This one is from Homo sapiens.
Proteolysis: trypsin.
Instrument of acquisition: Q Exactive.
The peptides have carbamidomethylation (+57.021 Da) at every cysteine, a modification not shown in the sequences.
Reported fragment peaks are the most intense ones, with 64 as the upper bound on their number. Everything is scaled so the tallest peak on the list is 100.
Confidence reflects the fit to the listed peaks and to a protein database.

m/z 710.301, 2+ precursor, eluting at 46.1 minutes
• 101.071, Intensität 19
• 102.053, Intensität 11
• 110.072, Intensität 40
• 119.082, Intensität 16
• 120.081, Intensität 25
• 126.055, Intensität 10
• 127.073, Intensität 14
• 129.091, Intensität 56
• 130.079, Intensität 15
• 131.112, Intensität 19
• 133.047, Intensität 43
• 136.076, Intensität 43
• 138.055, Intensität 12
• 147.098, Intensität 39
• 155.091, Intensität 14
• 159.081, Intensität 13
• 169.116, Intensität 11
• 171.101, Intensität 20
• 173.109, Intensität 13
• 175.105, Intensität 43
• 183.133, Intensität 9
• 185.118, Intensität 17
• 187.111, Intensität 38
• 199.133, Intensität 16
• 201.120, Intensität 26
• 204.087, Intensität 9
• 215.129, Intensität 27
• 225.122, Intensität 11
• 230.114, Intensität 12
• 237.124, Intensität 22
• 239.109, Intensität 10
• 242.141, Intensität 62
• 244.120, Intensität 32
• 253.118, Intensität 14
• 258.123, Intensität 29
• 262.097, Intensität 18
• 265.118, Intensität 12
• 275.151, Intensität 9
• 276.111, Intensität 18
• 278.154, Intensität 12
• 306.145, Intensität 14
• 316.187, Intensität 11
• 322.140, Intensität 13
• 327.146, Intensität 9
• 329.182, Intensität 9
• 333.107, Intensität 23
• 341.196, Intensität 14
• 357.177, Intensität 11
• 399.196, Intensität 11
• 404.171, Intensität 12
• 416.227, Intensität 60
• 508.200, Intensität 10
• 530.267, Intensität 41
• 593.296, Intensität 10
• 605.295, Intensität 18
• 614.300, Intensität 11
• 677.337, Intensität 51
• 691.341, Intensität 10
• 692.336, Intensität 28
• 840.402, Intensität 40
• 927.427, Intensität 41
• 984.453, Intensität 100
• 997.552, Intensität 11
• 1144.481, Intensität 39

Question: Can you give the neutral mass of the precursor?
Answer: The calculation (m/z − 1.00728) × 2 returns 1418.587 Da.

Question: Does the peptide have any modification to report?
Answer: Negative.

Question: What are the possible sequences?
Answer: SSTCGSYFNPGSR (99%)

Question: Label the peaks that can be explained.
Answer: 120.08 (imm. F), 136.08 (imm. Y), 399.20 (y4-NH3), 416.23 (y4), 530.27 (y5), 677.34 (y6), 840.40 (y7), 927.43 (y8), 984.45 (y9), 1144.48 (y10)